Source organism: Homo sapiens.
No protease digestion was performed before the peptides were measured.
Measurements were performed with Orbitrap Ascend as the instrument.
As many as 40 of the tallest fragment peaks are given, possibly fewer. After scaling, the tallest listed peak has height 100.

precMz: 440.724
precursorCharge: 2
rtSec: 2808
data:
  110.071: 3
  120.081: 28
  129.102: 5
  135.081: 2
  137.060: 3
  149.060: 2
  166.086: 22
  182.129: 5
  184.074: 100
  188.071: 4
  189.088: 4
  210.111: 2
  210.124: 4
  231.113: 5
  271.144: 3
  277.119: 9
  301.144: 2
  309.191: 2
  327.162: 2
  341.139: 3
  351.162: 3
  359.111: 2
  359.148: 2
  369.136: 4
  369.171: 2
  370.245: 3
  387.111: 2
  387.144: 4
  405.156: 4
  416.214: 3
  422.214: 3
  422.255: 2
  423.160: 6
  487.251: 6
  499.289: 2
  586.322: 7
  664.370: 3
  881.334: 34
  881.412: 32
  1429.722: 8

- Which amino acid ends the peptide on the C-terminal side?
  Phenylalanine, i.e. F.

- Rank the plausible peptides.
  SEKAAVEF (99%)

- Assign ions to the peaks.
  120.081 = imm(F); 166.086 = y1; 277.119 = y2-H2O; 586.322 = b6; 487.251 = b5; 189.088 = a2; 416.214 = b4; 370.245 = internal KAAV; 664.370 = y6

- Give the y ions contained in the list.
  y1 and y6.

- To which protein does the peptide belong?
  FK506-binding protein 15 (FKBP15, Q5T1M5), residues 156 to 163.

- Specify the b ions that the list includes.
  b4, b5 and b6.